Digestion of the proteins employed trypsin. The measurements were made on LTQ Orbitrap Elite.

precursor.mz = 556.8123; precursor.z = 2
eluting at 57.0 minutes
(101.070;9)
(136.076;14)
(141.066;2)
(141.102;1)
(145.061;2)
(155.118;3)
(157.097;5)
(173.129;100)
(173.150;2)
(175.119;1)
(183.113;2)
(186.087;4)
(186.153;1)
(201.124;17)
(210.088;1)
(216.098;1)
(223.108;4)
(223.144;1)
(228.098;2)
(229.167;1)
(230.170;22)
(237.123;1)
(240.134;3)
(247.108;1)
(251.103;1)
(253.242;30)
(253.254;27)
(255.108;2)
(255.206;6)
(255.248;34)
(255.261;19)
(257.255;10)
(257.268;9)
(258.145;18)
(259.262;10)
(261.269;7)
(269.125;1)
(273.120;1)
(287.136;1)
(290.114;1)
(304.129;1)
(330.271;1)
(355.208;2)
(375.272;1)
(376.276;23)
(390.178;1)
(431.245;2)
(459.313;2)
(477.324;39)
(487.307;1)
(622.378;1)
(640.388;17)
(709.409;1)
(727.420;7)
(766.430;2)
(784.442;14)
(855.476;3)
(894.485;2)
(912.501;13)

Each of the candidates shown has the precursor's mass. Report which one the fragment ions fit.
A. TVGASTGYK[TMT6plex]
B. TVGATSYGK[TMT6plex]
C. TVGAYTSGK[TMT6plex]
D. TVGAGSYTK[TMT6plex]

Candidate D, TVGAGSYTK[TMT6plex]. Per candidate, the matched b and y ions number 6 for A, 6 for B, 6 for C and 9 for D.

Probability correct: 99%
Fragment assignments: 376.276 [y1]; 477.324 [y2]; 640.388 [y3]; 727.420 [y4]; 784.442 [y5]; 855.476 [y6]; 912.501 [y7]; 201.124 [b2]; 258.145 [b3]; 459.313 [y2-H2O]; 622.378 [y3-H2O]; 709.409 [y4-H2O]; 355.208 [y4-H2O++]; 766.430 [y5-H2O]; 894.485 [y7-H2O]; 183.113 [b2-H2O]; 240.134 [b3-H2O]; 173.129 [a2]; 145.061 [int GS]; 157.097 [int VG]; 186.087 [int GAG]; 216.098 [int AGS]; 223.108 [int SY-CO]; 251.103 [int SY]; 273.120 [int GAGS]; 136.076 [immonium Y]; 230.170 [intact tag]